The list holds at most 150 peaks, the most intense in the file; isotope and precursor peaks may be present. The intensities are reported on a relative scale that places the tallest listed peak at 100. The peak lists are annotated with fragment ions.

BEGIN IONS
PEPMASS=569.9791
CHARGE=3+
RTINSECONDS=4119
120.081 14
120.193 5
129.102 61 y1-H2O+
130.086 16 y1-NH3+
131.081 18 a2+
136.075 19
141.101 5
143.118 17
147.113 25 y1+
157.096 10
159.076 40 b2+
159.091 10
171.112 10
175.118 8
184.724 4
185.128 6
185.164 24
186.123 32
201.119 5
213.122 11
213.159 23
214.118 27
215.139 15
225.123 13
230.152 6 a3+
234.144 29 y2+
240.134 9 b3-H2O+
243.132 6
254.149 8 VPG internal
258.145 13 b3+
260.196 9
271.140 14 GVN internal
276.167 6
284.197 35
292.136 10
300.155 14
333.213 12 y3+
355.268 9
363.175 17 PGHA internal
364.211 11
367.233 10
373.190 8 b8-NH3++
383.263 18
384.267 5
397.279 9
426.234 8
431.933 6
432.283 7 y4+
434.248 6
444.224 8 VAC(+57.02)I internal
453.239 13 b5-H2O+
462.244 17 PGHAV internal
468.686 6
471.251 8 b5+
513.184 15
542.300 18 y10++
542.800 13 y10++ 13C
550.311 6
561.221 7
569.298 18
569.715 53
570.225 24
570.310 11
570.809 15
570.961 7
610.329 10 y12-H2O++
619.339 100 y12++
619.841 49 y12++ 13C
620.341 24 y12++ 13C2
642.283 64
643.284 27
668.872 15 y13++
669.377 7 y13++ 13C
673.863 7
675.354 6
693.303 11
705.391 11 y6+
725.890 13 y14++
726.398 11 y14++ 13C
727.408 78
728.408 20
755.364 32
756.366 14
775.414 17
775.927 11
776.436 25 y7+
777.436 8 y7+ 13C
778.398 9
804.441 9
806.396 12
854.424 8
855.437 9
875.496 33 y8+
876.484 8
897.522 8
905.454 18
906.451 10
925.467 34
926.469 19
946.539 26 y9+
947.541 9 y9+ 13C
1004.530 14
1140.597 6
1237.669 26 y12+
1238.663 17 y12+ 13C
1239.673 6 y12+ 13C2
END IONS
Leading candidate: TGVNVPGHAVAC(+57.02)IVVSK, probability 99%
Calculated mass: 1706.9138 Da; Error: +1.0 ppm; Matched intensity: 42%; Cleavages seen: 13 of 16; Protein: Proton/glutamate symport protein (BATR1942_19815, A0ABM5M416); Position in protein: 378-394; Order not fixed by the main ion series: T1-G2, P6-G7, C12-I13

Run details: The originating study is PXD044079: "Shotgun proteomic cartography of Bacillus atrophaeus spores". The sample was taken from Bacillus atrophaeus ATCC 9372. Experimental condition: strain: ATCC 9372; material: spores; extract: SDS-PAGE single band, trypsin digest. Digestion: trypsin. Acquired on Q Exactive HF.